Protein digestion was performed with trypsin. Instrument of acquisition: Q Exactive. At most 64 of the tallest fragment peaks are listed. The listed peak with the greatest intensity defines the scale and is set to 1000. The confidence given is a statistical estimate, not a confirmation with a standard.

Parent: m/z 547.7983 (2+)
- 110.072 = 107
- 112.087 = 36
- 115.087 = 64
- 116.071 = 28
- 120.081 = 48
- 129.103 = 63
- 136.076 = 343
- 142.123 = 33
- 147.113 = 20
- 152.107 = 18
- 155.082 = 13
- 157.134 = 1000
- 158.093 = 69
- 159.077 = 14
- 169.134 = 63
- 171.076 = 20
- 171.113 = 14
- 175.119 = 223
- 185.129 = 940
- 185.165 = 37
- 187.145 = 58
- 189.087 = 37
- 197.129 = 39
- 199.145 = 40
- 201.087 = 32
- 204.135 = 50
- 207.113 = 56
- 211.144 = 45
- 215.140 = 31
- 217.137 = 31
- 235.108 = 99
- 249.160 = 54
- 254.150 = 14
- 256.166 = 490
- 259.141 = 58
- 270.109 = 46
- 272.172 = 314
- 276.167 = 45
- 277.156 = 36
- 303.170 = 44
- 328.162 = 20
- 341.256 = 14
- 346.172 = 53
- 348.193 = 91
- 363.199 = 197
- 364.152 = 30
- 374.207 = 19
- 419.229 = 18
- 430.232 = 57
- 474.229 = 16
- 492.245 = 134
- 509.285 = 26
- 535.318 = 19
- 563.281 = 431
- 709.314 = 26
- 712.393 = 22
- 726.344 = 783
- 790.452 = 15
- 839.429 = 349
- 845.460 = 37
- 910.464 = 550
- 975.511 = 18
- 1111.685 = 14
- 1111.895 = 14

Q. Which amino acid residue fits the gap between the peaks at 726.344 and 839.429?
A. The step is 113.085; leucine or isoleucine (L/I) has residue mass 113.084 and matches it.

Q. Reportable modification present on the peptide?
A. No modification to report.

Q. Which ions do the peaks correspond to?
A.
| m/z | ion |
|---|---|
| 175.119 | y1+ |
| 276.167 | y2+ |
| 363.199 | y3+ |
| 492.245 | y4+ |
| 563.281 | y5+ |
| 726.344 | y6+ |
| 839.429 | y7+ |
| 910.464 | y8+ |
| 185.129 | b2+ |
| 256.166 | b3+ |
| 158.093 | y1-NH3+ |
| 259.141 | y2-NH3+ |
| 346.172 | y3-NH3+ |
| 474.229 | y4-H2O+ |
| 709.314 | y6-NH3+ |
| 157.134 | a2+ |
| 171.076 | int(ST-H2O) |
| 189.087 | int(ST) |
| 201.087 | int(AE) |
| 207.113 | int(YA-CO) |
| 235.108 | int(YA) |
| 249.160 | int(LY-CO) |
| 277.156 | int(LY) |
| 348.193 | int(ALY) |
| 364.152 | int(YAE) |
| 419.229 | int(ALYA) |
| 112.087 | R-NH3 immonium |
| 136.076 | Y immonium |

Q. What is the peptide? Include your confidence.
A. ALALYAESTR
Match confidence: 99%

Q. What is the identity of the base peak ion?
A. m/z: 157.134 | Ion: a2+ | Description: the first 2 residues (AL), charge 1+, minus CO

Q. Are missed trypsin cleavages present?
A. None present.